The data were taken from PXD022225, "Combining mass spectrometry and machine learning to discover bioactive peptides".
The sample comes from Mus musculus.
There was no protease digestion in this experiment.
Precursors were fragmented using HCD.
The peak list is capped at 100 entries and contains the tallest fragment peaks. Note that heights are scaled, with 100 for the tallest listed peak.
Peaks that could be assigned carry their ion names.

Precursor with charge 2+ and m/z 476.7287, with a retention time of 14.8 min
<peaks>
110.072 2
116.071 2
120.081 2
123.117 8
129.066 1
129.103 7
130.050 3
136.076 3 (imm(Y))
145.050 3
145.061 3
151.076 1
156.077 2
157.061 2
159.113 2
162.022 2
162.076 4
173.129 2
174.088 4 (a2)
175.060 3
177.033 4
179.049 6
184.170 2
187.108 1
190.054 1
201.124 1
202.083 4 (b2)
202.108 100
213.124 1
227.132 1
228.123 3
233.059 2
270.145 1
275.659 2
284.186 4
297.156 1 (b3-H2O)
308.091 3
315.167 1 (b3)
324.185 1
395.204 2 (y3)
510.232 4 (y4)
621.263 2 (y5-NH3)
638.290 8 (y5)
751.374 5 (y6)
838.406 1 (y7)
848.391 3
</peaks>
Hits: {"NSLQDRYG": "confident, 99%"}
Elemental formula: C39H61N13O15
Monoisotopic mass: 951.4410 Da
Precursor mass error: +1.9 ppm
Matched intensity: 16%
Neutral mass: 951.443 Da
Order taken from the database: R6-G8